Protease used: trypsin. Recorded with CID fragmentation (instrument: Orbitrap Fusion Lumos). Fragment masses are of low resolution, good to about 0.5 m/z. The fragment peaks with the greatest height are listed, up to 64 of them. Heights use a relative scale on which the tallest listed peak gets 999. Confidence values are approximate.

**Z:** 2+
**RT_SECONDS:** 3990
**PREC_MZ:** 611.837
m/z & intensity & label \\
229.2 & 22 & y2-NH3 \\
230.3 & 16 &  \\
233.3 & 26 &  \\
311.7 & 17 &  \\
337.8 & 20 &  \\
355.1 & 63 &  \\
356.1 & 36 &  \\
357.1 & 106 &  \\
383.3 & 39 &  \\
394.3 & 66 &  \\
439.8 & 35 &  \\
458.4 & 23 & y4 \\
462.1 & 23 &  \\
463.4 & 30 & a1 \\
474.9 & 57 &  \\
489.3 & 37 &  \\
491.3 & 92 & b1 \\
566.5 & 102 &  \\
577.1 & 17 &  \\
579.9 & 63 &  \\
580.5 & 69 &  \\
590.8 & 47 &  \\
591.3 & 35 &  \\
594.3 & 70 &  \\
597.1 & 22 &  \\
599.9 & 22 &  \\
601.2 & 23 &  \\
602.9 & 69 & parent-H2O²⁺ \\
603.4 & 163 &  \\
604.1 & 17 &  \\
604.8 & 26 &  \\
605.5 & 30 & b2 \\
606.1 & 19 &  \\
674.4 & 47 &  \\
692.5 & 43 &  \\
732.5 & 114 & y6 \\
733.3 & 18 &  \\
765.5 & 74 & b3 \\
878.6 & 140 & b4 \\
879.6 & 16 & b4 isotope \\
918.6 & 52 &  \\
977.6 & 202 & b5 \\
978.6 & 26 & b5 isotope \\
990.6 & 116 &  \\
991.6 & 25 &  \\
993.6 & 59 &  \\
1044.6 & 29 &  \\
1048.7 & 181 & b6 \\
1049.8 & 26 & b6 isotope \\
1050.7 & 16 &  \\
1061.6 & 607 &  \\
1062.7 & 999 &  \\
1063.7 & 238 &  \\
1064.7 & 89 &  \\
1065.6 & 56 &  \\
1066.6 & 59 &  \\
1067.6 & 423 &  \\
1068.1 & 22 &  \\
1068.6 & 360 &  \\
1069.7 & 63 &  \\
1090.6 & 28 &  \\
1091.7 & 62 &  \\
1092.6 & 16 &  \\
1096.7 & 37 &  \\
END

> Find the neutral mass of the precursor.
1221.659 Da, found by subtracting 1.00728 from the m/z and multiplying the difference by 2.

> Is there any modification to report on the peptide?
Yes, namely a TMTpro tag on the N-terminus and carbamidomethylation on C3.

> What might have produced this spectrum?
(tmtpro)-WNC(cam)LVAR (99%)

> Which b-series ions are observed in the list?
b1, b2, b3, b4, b5 and b6.

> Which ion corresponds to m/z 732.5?
At m/z 732.5: y6, corresponding to the last 6 residues (NCLVAR), charge 1+.

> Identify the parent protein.
Dipeptidyl peptidase 4 (DPP4, P27487), residues 337 to 343.

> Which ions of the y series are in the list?
y4 and y6.